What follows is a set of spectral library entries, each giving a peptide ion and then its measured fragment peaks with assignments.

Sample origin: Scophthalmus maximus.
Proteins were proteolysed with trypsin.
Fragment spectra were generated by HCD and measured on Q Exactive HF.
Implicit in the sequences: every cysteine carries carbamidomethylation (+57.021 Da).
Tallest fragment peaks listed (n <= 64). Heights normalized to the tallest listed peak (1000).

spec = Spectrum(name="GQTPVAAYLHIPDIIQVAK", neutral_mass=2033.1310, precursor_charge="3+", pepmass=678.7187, masses=[110.0712, 120.0809, 129.0658, 129.1025, 136.0755, 141.0656, 147.1128, 152.0341, 169.0607, 169.1333, 171.1132, 181.0972, 186.0873, 197.1288, 208.0717, 213.0870, 218.1499, 241.1297, 251.1493, 252.0984, 268.1657, 269.1245, 270.1084, 287.1350, 317.2187, 339.2032, 376.7082, 418.2265, 427.2296, 433.2517, 442.2664, 445.2776, 502.2595, 502.7536, 510.7662, 556.2863, 567.3193, 567.8330, 583.3417, 611.0242, 611.3583, 615.3502, 666.3832, 667.0417, 667.3766, 669.3740, 671.4495, 698.3907, 716.4008, 740.9310, 752.4087, 776.4482, 825.9833, 853.4545, 865.4947, 874.5110, 883.5245, 925.0359, 966.5413, 996.6096, 1133.6682, 1246.7539, 1303.7457, 1409.8173], heights=[263, 87, 83, 53, 44, 43, 68, 48, 294, 115, 35, 38, 692, 79, 34, 46, 95, 47, 37, 56, 57, 37, 101, 245, 51, 58, 128, 91, 43, 49, 96, 62, 128, 42, 126, 38, 87, 39, 118, 34, 54, 85, 58, 45, 63, 65, 65, 39, 95, 79, 143, 200, 113, 43, 150, 527, 1000, 195, 85, 171, 196, 79, 35, 49], ann=["Imm-H", "", "", "y1-H2O", "Imm-Y", "", "y1", "", "b2-NH3", "int(PV-CO)", "int(VA)", "", "b2", "int(PV)", "", "int(PD)", "y2", "", "int(LH)", "", "int(PVA)", "b3-H2O", "b3-NH3", "b3", "y3", "int(PVAA)", "", "", "", "", "y8++", "y4", "", "", "b10-H2O++", "", "", "", "y16+++", "", "", "int(PVAAYL)", "int(PDIIQV)", "", "", "", "y6", "", "", "y13++", "", "y14++", "y15++", "", "", "y16++", "y8", "y17++", "", "y9", "y10", "y11", "", "y12"])
ID confidence: firm, 99%

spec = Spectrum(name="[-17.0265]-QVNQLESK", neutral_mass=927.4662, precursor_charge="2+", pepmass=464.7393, masses=[110.0713, 120.0807, 129.1022, 130.0862, 132.0774, 136.0755, 141.1022, 147.1125, 169.0975, 173.1286, 175.1188, 183.1127, 185.1652, 195.0771, 211.1079, 211.1445, 212.1030, 214.0861, 216.1353, 221.1287, 226.0823, 234.1451, 243.1085, 249.0880, 266.1122, 272.1720, 283.1397, 323.1892, 325.1499, 340.2213, 342.1737, 342.6683, 345.1757, 363.1877, 407.2346, 412.2277, 426.2245, 436.1837, 447.2308, 453.2076, 455.2470, 456.2326, 476.2719, 504.2499, 521.2706, 531.2878, 538.2936, 541.3746, 542.3740, 548.3199, 587.3013, 604.3297, 644.3640, 645.3720, 679.4368, 683.3359, 684.3261, 701.3495, 712.3206, 716.4068, 718.3741, 726.5099, 727.5117, 729.3434], heights=[321, 315, 476, 201, 73, 221, 82, 335, 73, 154, 199, 706, 58, 139, 162, 62, 380, 58, 72, 145, 66, 470, 182, 107, 224, 57, 111, 323, 252, 96, 513, 172, 292, 255, 67, 257, 188, 76, 201, 186, 114, 78, 357, 107, 54, 118, 54, 76, 94, 147, 154, 146, 74, 1000, 56, 104, 74, 127, 75, 215, 176, 57, 96, 70], ann=["", "", "y1-H2O", "y1-NH3", "", "", "", "y1", "", "", "", "a2", "", "", "b2", "", "", "", "y2-H2O", "", "", "y2", "", "", "", "", "", "", "b3", "", "", "", "y3-H2O", "y3", "", "", "", "b4-NH3", "", "b4", "", "", "y4", "", "", "", "", "", "", "", "y5-NH3", "y5", "", "", "", "", "", "y6-NH3", "", "", "y6", "", "", ""])
ID confidence: firm, 99%

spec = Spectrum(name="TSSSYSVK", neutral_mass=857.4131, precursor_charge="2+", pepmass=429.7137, masses=[110.0711, 116.0705, 129.1021, 130.0861, 136.0756, 143.0815, 145.0611, 147.1127, 161.0919, 171.0758, 175.1195, 189.0868, 201.1245, 223.1086, 226.1187, 235.1442, 246.1823, 258.1102, 260.1980, 320.1270, 326.6690, 330.1696, 333.2130, 338.1370, 361.1798, 371.7112, 398.6965, 400.2301, 407.1546, 411.7045, 420.7192, 421.2065, 422.2100, 425.1683, 442.2777, 445.2523, 464.2320, 488.2142, 496.2784, 506.2262, 522.2695, 533.2563, 583.3075, 594.2682, 595.2731, 597.2480, 600.3105, 607.2880, 631.3244, 652.3323, 655.3599, 670.3392, 685.4023, 686.3223, 696.3328, 704.3415, 713.3994, 721.3569, 722.3507, 739.3640, 746.3409, 757.3730, 767.3730, 779.3561], heights=[40, 205, 391, 146, 296, 202, 82, 290, 710, 99, 109, 395, 34, 56, 32, 91, 91, 32, 33, 74, 47, 55, 156, 59, 63, 32, 124, 39, 101, 55, 56, 37, 42, 54, 119, 59, 34, 33, 108, 40, 44, 47, 220, 34, 37, 92, 114, 78, 129, 62, 36, 1000, 75, 32, 57, 49, 70, 85, 32, 73, 219, 540, 37, 49], ann=["", "", "y1-H2O", "y1-NH3", "Imm-Y", "", "", "y1", "a2", "b2-H2O", "", "b2", "", "", "", "", "y2", "b3-H2O", "", "", "y6-H2O++", "", "y3", "int(SSY)", "", "", "", "", "", "", "", "", "", "int(SSSY)", "", "", "", "", "y4", "", "", "", "y5", "", "", "", "", "", "", "y6-H2O", "", "y6", "", "", "", "", "", "", "", "y7-H2O", "", "y7", "", ""])
ID confidence: firm, 99%

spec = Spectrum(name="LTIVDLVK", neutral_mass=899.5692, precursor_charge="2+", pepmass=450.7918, masses=[110.0714, 110.6651, 120.0809, 125.1073, 129.1023, 130.0645, 130.0863, 136.0760, 142.1225, 147.1130, 152.1071, 159.0916, 169.1340, 170.0606, 173.1288, 175.1192, 185.1644, 187.1442, 189.0760, 192.0878, 197.1288, 200.1440, 213.1611, 215.1392, 225.9649, 225.9903, 227.1536, 245.1644, 246.1811, 251.1022, 255.1499, 272.1753, 279.0987, 300.1690, 303.1432, 310.2127, 328.1866, 359.2659, 384.2042, 402.2137, 413.2787, 427.2571, 429.2345, 439.2204, 441.2701, 474.2901, 484.2417, 487.2999, 524.3094, 540.3441, 542.3199, 550.2828, 573.3618, 600.3820, 619.3168, 621.3235, 622.3181, 638.3077, 656.3275, 661.3094, 686.4444, 713.4662, 787.4915, 797.4767], heights=[106, 27, 70, 68, 119, 60, 43, 81, 195, 152, 77, 128, 123, 84, 32, 90, 66, 648, 34, 29, 104, 42, 64, 393, 37, 29, 37, 40, 95, 398, 108, 226, 56, 55, 152, 61, 265, 115, 36, 34, 53, 64, 40, 62, 158, 184, 29, 139, 52, 41, 53, 70, 504, 512, 51, 123, 34, 46, 46, 51, 1000, 106, 615, 105], ann=["", "", "", "", "y1-H2O", "", "y1-NH3", "", "", "y1", "", "", "", "", "", "", "int(IV-CO)", "a2", "", "", "b2-H2O", "", "int(IV)", "b2", "", "", "", "", "y2", "", "", "", "", "", "", "b3-H2O", "int(IVD)", "y3", "", "", "", "int(VDLV)", "int(TIVD)", "", "int(IVDL)", "y4", "", "", "b5-H2O", "", "b5", "", "y5", "", "", "", "", "", "", "", "y6", "", "y7", ""])
ID confidence: firm, 99%

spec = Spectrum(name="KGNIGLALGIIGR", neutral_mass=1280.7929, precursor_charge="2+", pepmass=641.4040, masses=[110.0713, 120.0806, 129.1023, 130.0654, 130.0861, 133.0430, 136.0757, 147.1128, 159.0920, 175.1192, 185.1650, 187.1084, 187.1439, 199.1809, 201.1238, 213.1603, 215.1380, 232.1411, 233.1319, 234.0914, 243.1345, 249.1601, 258.1458, 266.1604, 277.1541, 283.1407, 284.1711, 326.1147, 326.2439, 383.2398, 385.2569, 396.2222, 413.2512, 428.7240, 515.3269, 556.2606, 569.3035, 609.8429, 626.3240, 628.4167, 632.8990, 699.4601, 739.4097, 767.4601, 799.4705, 812.5399, 836.4365, 838.4817, 839.4699, 855.4321, 856.4367, 866.4974, 869.5571, 912.5457, 949.5217, 953.5070, 982.6370, 995.5320, 1020.5485, 1068.5735, 1096.6771, 1139.5826, 1153.7126, 1313.6565], heights=[206, 237, 408, 107, 82, 99, 1000, 186, 270, 126, 172, 103, 83, 103, 78, 290, 142, 98, 130, 87, 105, 543, 70, 76, 233, 97, 166, 70, 138, 100, 171, 71, 111, 76, 84, 136, 80, 122, 483, 114, 147, 260, 421, 102, 135, 113, 94, 161, 86, 245, 399, 107, 773, 81, 71, 230, 125, 81, 102, 92, 120, 74, 284, 90], ann=["", "", "", "", "", "", "", "", "", "y1", "", "", "", "", "", "", "", "y2", "", "", "", "", "", "", "", "b3-NH3", "", "", "", "", "a4", "b4-NH3", "b4", "", "y5", "", "", "", "", "y6", "prec-NH3++", "y7", "", "", "", "y8", "", "", "", "", "", "", "y9", "", "", "", "y10", "", "", "", "y11", "", "y12", ""])
ID confidence: firm, 99%

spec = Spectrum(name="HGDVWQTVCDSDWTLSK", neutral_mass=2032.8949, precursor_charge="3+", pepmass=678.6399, masses=[110.0712, 120.0811, 123.4992, 129.0656, 129.1021, 130.0651, 130.0847, 133.0429, 147.1126, 159.0916, 173.1285, 187.0877, 199.1801, 201.1239, 212.1030, 215.1388, 227.1757, 234.1449, 243.1331, 276.0645, 284.1376, 298.1352, 310.1144, 347.2292, 362.1639, 372.1762, 381.1889, 389.6861, 390.6740, 403.6827, 409.1830, 412.6880, 430.7072, 439.2195, 448.2769, 453.2172, 478.1234, 556.2407, 567.2675, 594.2640, 595.2625, 612.2888, 634.3580, 723.3205, 747.2338, 749.3808, 765.2479, 780.3438, 806.3574, 824.3694, 836.4150, 872.4850, 905.4268, 923.4374, 951.4424, 1015.4619, 1016.4624, 1093.4613, 1094.4498, 1111.4727, 1128.5428, 1129.5424, 1210.5393, 1311.5874], heights=[112, 38, 47, 39, 90, 240, 40, 181, 93, 291, 124, 47, 69, 51, 148, 44, 67, 237, 39, 84, 104, 234, 70, 109, 163, 40, 63, 58, 42, 495, 397, 137, 84, 194, 177, 97, 65, 98, 80, 78, 531, 63, 191, 373, 44, 88, 38, 73, 557, 284, 253, 48, 76, 126, 348, 39, 69, 76, 102, 1000, 39, 81, 161, 127], ann=["Imm-H", "", "", "", "y1-H2O", "", "y1-NH3", "Imm-C(cam)", "y1", "Imm-W", "int(TV-CO)", "", "", "int(TV)", "", "int(TL)", "", "y2", "", "int(CD)", "", "b5++", "b3", "y3", "b6++", "", "a4", "", "", "b7-H2O++", "b4", "b7++", "", "", "y4", "b8-H2O++", "int(CDSD)", "y9++", "a5", "", "b5", "", "y5", "b6", "", "y6", "", "", "b7-H2O", "b7", "y7", "", "b8-H2O", "b8", "y8", "", "", "y9-H2O", "y9-NH3", "y9", "", "", "y10", "y11"])
ID confidence: firm, 99%